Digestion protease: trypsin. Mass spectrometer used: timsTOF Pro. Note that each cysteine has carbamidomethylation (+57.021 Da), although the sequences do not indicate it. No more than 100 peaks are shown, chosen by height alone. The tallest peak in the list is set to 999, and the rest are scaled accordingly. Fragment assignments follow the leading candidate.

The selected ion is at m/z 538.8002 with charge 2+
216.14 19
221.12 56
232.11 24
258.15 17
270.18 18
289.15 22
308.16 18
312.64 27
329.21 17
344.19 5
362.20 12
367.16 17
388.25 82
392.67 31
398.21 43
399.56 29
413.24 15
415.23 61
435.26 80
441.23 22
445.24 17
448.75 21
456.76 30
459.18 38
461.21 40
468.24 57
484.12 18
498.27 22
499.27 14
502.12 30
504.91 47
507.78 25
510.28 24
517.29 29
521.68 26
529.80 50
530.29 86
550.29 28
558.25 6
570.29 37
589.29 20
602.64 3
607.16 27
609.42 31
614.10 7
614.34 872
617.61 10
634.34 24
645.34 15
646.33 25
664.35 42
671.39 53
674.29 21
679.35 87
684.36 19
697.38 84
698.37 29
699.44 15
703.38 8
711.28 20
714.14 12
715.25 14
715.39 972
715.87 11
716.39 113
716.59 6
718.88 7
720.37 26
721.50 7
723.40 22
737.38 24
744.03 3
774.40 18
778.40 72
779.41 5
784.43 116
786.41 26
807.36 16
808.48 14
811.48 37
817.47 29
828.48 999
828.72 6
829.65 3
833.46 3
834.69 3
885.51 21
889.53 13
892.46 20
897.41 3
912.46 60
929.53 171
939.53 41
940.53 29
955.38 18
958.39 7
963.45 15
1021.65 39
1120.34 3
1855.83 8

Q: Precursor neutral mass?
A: 1075.586 Da, which is the difference m/z − 1.00728 multiplied by 2.

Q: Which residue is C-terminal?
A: K, that is, lysine.

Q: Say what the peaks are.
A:
y3 +LQK 388.25
y4 +E 517.29
y5 +P 614.34
y6 +T 715.39
y7 +I 828.48
y8 +T 929.53
b3 +FTI 362.20
y2-NH3 258.15
y6-H2O 697.38
y6-NH3 698.37
y8-NH3 2+ 456.76
b3-H2O 344.19
b4-H2O 445.24
b7-H2O 784.43
a2 221.12
p-H2O 2+ 529.80
p-NH3 2+ 530.29
internal PELQ 468.24
y6 isotope 716.39

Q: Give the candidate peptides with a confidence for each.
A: FTITPELQK (99%)

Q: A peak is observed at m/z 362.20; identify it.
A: At m/z 362.20 the ion is b3, which denotes the first 3 residues (FTI), charge 1+.

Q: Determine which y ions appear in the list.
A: y3, y4, y5, y6, y7 and y8.

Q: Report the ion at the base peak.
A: m/z 828.48 is labelled y7, which refers to the last 7 residues (ITPELQK), charge 1+.

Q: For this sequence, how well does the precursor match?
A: The mass error is -5.1 ppm, as the calculated m/z is 538.8030.